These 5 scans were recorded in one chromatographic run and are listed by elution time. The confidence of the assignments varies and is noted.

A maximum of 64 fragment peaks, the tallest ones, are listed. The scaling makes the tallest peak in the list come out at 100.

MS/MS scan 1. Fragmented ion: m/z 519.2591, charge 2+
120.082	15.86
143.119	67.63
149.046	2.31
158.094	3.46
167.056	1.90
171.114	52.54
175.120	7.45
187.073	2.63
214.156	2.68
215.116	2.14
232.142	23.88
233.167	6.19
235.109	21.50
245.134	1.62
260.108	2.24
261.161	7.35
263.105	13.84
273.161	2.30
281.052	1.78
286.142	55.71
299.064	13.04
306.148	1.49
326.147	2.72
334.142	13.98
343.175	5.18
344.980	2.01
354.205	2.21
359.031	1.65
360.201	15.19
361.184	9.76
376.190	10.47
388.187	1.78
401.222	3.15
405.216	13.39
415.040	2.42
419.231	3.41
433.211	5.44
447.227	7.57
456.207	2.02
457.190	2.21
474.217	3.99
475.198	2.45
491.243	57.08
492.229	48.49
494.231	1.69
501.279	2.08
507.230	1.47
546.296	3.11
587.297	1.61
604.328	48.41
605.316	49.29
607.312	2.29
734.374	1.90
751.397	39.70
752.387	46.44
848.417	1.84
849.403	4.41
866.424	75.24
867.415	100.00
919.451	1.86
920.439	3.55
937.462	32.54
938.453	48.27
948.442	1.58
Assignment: VADFLMQGR with an M+1 precursor
Assignment confidence: 0.85
Alternatives: something unlisted (0.15)
Calculated mass: 1035.5172 Da
What each peak is:
  866.42 y7
  143.12 a2
  491.24 y4
  286.14 b3
  171.11 b2
  604.33 y5
  751.40 y6
  937.46 y8
  232.14 y2
  235.11 DF-CO internal
  120.08 imm. F
  360.20 y3
  334.14 ADF internal
  263.11 DF internal
  405.22 a4
  376.19 DFL internal
  447.23 ADFL internal
  175.12 y1
  261.16 FL internal
  233.17 FL-CO internal
  433.21 b4
  343.18 y3-NH3
  849.40 y7-NH3
  474.22 y4-NH3
  920.44 y8-NH3
  158.09 y1-NH3
  546.30 b5
  187.07 AD internal
  260.11 MQ internal
  215.12 y2-NH3
  734.37 y6-NH3
  919.45 y8-H2O
  848.42 y7-H2O
  245.13 LM internal
  587.30 y5-NH3
  507.23 DFLM internal

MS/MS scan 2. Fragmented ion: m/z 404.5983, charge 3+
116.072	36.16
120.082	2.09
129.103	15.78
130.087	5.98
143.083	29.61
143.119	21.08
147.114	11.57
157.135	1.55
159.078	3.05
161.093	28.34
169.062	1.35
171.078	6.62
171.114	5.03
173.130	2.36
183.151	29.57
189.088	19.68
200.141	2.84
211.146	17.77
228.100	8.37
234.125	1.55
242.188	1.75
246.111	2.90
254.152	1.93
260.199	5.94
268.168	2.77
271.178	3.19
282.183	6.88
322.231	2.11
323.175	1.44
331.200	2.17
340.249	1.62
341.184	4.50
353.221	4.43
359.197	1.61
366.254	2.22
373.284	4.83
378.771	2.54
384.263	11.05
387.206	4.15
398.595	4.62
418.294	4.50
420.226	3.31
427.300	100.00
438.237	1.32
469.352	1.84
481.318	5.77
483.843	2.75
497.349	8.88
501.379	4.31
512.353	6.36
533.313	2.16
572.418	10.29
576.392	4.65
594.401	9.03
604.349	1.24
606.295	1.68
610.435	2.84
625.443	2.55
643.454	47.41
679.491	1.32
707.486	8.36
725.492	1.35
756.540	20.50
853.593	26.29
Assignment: STGLPLAAKIIK
Assignment confidence: 0.99
Calculated mass: 1210.7649 Da
Mass error: +6.7 ppm
What each peak is:
  427.30 y8++
  643.45 y6
  143.08 AA internal
  183.15 LP-CO internal
  161.09 a2
  853.59 y8
  143.12 GL-CO internal
  756.54 y7
  189.09 b2
  211.15 LP internal
  129.10 y1-H2O
  147.11 y1
  384.26 LAAK internal
  572.42 y5
  594.40 PLAAKI internal
  228.10 b3-H2O
  282.18 PLA internal
  171.08 b2-H2O
  512.35 y10++
  130.09 y1-NH3
  260.20 y2
  481.32 PLAAK internal
  171.11 GL internal
  373.28 y3
  398.60 p-H2O+++
  341.18 b4-H2O
  353.22 PLAA internal
  501.38 y4
  271.18 AAK internal
  159.08 TG internal
  246.11 b3
  200.14 AK internal
  268.17 GLP internal
  483.84 y9++
  378.77 y7++
  331.20 a4
  322.23 y6++
  242.19 y2-H2O
  359.20 b4
  438.24 b5-H2O

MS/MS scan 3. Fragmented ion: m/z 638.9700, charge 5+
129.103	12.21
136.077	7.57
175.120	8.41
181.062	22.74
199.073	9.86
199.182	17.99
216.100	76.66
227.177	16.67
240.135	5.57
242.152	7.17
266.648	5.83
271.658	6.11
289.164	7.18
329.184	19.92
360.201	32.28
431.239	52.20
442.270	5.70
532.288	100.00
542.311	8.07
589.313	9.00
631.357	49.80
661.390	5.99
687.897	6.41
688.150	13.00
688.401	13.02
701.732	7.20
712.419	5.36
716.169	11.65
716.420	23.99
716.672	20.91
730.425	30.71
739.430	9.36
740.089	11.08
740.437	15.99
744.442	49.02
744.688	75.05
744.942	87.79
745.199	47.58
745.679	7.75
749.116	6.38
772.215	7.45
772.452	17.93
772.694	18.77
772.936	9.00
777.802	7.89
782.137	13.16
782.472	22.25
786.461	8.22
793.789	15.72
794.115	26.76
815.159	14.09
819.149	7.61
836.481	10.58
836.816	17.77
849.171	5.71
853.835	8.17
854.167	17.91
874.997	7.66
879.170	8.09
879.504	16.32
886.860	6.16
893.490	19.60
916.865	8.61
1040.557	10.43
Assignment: SQLLLQKYIAQ[+0.9840]RKWKKHFYVVTAANR
Assignment confidence: 0.45
Alternatives: SQLLLQ[+0.9840]KYIAQRKWKKHFYVVTAANR (0.45); SQLLLQKYIAQRKWKKHFYVVTAANR with an M+1 precursor (0.05)
What each peak is, taking the likeliest candidate:
  532.29 y5
  216.10 b2
  431.24 y4
  631.36 y6
  360.20 y3
  730.43 y7
  794.12 y19+++
  329.18 b3
  893.49 y8
  199.18 LL-CO internal
  854.17 b20+++
  836.82 y20+++
  227.18 LL internal
  1040.56 y9
  199.07 b2-NH3
  589.31 y10++
  175.12 y1
  136.08 imm. Y
  289.16 y2
  242.15 QL internal
  266.65 y5++
  442.27 b4
  712.42 y7-H2O

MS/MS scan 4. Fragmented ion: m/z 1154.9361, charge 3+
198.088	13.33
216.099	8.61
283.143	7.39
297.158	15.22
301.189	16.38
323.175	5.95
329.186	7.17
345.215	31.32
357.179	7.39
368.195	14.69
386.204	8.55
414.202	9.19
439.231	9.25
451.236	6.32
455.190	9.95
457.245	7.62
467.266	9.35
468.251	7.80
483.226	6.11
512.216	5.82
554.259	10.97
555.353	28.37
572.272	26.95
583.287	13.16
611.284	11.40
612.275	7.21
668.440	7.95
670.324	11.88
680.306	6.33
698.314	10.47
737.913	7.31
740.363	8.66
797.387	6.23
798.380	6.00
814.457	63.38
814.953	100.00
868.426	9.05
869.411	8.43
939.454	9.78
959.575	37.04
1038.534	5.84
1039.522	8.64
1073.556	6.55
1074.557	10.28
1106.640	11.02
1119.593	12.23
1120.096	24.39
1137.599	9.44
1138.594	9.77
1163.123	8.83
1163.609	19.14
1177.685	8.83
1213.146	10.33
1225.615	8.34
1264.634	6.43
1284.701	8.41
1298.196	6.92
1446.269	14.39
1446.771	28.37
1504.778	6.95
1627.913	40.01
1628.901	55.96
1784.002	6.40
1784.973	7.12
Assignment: ASGLGADPAQAVVSPGQGDGVPGPAQ[+0.9840]AFPGHLPLPTK
Assignment confidence: 0.70
Alternatives: ASGLGADPAQAVVSPGQ[+0.9840]GDGVPGPAQAFPGHLPLPTK (0.30)
What each peak is, taking the likeliest candidate:
  814.95 y16++
  1628.90 y16
  959.58 y9
  345.22 y3
  555.35 y5
  1446.77 y30++ iso1
  572.27 b7
  1120.10 y23++
  1163.61 y24++
  301.19 a4
  297.16 PAQ internal
  368.20 b5-H2O
  1446.27 y30++
  198.09 b3-H2O
  1119.59 b13-H2O
  1106.64 y10
  554.26 b7-H2O
  1213.15 y25++
  455.19 PGQGD internal
  939.45 b11
  1138.59 b13 iso1
  1137.60 b13
  467.27 PAQAV internal
  439.23 b6-H2O
  868.43 b10
  1177.69 y11
  740.36 b9
  216.10 b3
  386.20 b5
  668.44 y6
  457.25 b6
  283.14 PGQ internal
  357.18 LGAD internal
  737.91 y14++
  329.19 b4
  1784.97 y18
  1298.20 y27++
  323.18 PGPA internal
  1038.53 b12
  512.22 PGQGDG internal

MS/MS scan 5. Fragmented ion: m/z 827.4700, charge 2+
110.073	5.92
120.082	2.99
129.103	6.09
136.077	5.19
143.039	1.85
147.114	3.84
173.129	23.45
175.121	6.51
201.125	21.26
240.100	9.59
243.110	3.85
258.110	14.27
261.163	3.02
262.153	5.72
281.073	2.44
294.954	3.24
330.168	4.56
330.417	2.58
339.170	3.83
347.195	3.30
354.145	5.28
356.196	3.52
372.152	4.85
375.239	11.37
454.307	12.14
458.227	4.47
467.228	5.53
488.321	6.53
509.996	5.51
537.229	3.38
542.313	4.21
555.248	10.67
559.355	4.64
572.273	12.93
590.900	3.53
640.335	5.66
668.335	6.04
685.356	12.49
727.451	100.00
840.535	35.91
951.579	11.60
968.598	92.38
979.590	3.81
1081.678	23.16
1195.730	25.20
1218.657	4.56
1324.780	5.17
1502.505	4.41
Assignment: SLEQNIQLPAALLSR with an M+1 precursor
Assignment confidence: 0.90
Calculated mass: 1651.9257 Da
What each peak is:
  727.45 y7
  968.60 y9
  840.54 y8
  1195.73 y11
  173.13 a2
  1081.68 y10
  201.13 b2
  258.11 EQ internal
  572.27 b5
  685.36 b6
  375.24 y3
  555.25 b5-NH3
  240.10 EQ-H2O internal
  488.32 y4
  175.12 y1
  668.34 b6-NH3
  262.15 y2
  354.15 EQN-H2O internal
  372.15 EQN internal
  559.36 y5
  330.17 b3
  458.23 b4
  243.11 QN internal
  356.20 QNI internal

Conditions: The sample originates from Homo sapiens. Digestion enzyme: trypsin. Fragmentation mode: HCD.